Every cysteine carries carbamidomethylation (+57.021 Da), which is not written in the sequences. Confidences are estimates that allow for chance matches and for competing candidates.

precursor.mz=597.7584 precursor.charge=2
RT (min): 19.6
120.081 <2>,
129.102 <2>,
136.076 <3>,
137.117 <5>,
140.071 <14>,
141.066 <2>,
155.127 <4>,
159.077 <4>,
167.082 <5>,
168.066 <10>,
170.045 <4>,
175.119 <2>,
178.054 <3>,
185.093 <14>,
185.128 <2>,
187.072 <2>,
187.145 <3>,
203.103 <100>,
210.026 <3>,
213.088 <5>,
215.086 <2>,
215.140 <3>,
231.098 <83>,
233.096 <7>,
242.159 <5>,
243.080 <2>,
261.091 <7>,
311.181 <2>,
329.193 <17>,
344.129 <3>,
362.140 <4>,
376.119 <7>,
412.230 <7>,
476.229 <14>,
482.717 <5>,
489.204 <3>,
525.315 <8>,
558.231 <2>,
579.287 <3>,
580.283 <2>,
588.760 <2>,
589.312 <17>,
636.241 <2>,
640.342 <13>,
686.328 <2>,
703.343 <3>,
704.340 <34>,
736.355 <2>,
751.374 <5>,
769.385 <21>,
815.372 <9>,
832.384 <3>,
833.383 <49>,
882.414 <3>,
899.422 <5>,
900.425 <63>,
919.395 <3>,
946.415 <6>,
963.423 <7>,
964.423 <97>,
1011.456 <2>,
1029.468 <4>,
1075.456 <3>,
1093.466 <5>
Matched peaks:
137.117 → y1-H2O
155.127 → y1
203.103 → a2
213.088 → b2-H2O
231.098 → b2
233.096 → EM-CO internal
242.159 → y2
243.080 → EM-H2O internal
261.091 → EM internal
311.181 → y3-H2O
329.193 → y3
344.129 → b3-H2O
362.140 → b3
376.119 → MED internal
412.230 → y4-CH4SO
476.229 → y4
482.717 → y8++
489.204 → MEDL internal
525.315 → y5-CH4SO
588.760 → precursor-H2O++
589.312 → y5
640.342 → y6-CH4SO
686.328 → y6-H2O
704.340 → y6
769.385 → y7-CH4SO
815.372 → y7-H2O
833.383 → y7
900.425 → y8-CH4SO
946.415 → y8-H2O
964.423 → y8
1029.468 → y9-CH4SO
1075.456 → y9-H2O
1093.466 → y9
Peptide call: TEMEDLM[+15.9949]SSK[+8.0142]
Confidence in the match: confident
Also possible: none
Calculated monoisotopic mass: 1193.5035 Da; Bond coverage: 9 of 9; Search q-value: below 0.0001; From protein: Myosin-9 (MYH9, P35579); Stretches of unproven order: none

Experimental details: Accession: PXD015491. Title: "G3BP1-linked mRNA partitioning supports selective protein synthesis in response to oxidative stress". Source species: Homo sapiens. The study asks how the stress granule nucleator G3BP1 partitions mRNAs and proteins under arsenite-induced oxidative stress in prostate cancer PC-3 cells. For proteomics, APEX proximity labelling compared heavy SILAC cells expressing APEX-G3BP1 with light SILAC cells expressing empty APEX vector, with or without arsenite. Biotinylated proteins were pulled down with streptavidin and the light and heavy samples were mixed per run. Experimental condition: strain: PC-3; material: cells; extract: streptavidin pull-down of APEX-biotinylated proteins; silac mix: light empty-vector APEX control and heavy APEX-G3BP1. Peptides were generated by digestion with trypsin. Fragmentation by HCD; spectra measured on Orbitrap Fusion Lumos.